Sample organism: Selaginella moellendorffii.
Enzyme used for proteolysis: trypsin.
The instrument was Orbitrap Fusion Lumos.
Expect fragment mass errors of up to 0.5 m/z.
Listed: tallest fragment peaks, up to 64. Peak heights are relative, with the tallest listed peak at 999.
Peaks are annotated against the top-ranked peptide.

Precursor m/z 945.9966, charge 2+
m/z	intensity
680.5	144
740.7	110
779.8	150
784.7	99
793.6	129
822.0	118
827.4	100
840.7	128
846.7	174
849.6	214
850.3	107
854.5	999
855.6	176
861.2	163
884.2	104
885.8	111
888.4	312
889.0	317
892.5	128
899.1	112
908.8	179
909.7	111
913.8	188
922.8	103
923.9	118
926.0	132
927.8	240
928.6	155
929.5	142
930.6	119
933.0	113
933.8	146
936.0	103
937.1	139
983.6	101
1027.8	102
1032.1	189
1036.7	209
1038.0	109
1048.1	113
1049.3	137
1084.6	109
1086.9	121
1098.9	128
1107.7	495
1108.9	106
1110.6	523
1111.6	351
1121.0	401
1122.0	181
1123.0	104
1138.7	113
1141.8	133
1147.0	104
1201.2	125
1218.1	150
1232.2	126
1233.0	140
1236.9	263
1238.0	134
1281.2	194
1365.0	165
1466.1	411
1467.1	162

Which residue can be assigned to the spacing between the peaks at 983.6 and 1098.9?
The distance between the peaks is 115.3, which fits the residue mass of aspartate (D), 115.0.

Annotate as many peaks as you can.
y10 1107.7; y13 1466.1; y11 1236.9; y9 1036.7; y8 908.8; y12 1365.0; y16 2+ 861.2; y13 M+1 1467.1; y6 680.5; p-H2O 2+ 937.1; y11 M+1 1238.0; y7 793.6; b11 1098.9; y8 M+1 909.7; b10 983.6; b8 784.7

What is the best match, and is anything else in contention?
#1 IGVGVTQEAQDIFDALSK (prob. 99%)

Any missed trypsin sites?
There are none.

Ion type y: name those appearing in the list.
y6, y7, y8, y9, y10, y11, y12, y13 and y16.